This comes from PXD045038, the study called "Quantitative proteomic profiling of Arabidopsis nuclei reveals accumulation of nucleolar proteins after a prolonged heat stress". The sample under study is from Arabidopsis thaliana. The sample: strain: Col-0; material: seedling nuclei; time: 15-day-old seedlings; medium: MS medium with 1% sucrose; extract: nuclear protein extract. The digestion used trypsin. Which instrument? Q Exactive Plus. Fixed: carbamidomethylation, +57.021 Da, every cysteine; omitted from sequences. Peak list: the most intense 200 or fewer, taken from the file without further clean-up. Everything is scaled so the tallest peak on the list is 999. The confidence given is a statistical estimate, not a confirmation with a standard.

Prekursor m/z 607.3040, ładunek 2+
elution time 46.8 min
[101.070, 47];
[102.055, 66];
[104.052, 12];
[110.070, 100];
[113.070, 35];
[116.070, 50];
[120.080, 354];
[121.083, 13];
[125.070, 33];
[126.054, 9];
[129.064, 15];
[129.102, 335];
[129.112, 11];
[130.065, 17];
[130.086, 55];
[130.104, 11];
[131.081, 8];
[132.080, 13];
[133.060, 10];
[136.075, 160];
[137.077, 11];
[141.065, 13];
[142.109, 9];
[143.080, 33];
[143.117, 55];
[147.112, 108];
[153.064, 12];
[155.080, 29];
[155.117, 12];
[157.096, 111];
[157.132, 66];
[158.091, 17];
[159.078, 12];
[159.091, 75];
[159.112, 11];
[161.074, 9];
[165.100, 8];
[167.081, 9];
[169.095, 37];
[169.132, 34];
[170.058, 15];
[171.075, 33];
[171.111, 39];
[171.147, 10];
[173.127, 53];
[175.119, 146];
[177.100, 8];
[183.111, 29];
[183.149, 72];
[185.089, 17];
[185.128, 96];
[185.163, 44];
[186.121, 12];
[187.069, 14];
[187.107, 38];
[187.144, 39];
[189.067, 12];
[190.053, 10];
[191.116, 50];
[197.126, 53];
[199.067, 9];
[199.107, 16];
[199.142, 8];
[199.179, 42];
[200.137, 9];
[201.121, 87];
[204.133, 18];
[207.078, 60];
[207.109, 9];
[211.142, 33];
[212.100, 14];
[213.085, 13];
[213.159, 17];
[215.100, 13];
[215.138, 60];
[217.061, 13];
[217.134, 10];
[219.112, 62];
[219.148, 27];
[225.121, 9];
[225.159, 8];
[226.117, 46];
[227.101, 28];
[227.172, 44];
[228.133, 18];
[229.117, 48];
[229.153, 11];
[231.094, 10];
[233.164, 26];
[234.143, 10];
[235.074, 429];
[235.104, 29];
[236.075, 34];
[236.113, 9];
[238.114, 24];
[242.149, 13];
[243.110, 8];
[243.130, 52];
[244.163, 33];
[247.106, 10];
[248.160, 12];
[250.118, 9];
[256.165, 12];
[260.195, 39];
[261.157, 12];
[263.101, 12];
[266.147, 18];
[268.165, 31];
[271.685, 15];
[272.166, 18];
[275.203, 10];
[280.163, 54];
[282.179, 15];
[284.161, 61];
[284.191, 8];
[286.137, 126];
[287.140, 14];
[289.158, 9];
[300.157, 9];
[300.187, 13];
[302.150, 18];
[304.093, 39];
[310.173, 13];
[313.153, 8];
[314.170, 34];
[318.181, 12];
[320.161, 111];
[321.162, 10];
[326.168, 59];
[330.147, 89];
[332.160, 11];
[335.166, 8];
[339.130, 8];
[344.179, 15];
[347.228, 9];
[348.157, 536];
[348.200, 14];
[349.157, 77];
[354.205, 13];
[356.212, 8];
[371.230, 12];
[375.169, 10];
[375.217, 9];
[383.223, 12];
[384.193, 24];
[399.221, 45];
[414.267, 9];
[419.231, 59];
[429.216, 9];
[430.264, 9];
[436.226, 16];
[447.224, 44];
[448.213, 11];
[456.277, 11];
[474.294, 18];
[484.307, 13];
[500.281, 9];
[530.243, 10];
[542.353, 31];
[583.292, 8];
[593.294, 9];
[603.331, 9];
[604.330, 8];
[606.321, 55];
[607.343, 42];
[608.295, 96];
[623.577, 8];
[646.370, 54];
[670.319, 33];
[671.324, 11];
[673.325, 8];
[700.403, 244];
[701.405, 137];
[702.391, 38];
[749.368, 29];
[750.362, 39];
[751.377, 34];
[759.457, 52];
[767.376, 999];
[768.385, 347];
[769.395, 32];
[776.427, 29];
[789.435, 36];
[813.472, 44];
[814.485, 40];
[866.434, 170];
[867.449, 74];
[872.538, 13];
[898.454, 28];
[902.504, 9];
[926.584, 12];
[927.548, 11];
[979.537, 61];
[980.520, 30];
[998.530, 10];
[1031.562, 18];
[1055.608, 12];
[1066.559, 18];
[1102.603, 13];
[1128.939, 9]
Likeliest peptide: M(ox)SLVPSFFGGR
How sure: near certain, 99%
Not ruled out: none in contention
Modified residues: oxidation on M1; Matched intensity: 49%; Cleavages seen: 9 of 10; Observed mass: 1212.593 Da
Annotated peaks: y1 (175.119); y3 (289.158); y4 (436.226); y5 (583.292); y6 (670.319); y7 (767.376); y7^2 (384.193); y8 (866.434); y9 (979.537); y10 (1066.559); b2 (235.074); b3 (348.157); b4 (447.224); y1-NH3 (158.091); y7-H2O (749.368); y7-NH3 (750.362); b2-CH4SO (171.075); b2-H2O (217.061); b3-CH4SO (284.161); b3-H2O (330.147); b4-CH4SO (383.223); b4-H2O (429.216); a2 (207.078); a3 (320.161); a4 (419.231); PS-CO internal (157.096); PS-H2O internal (167.081); VP-CO internal (169.132); SL-CO internal (173.127); SL-H2O internal (183.111); PS internal (185.089); LV-CO internal (185.163); VP internal (197.126); SL internal (201.121); SF-CO internal (207.109); LV internal (213.159); SF internal (235.104); SLV-H2O internal (282.179); SLV internal (300.187); PSF internal (332.160); immonium M (104.052); immonium F (120.080); immonium R (129.112); immonium F+i (121.083); b2+i (236.075); a3+i (321.162); b3+i (349.157); y6+i (671.324); y7+i (768.385); y7+2i (769.395)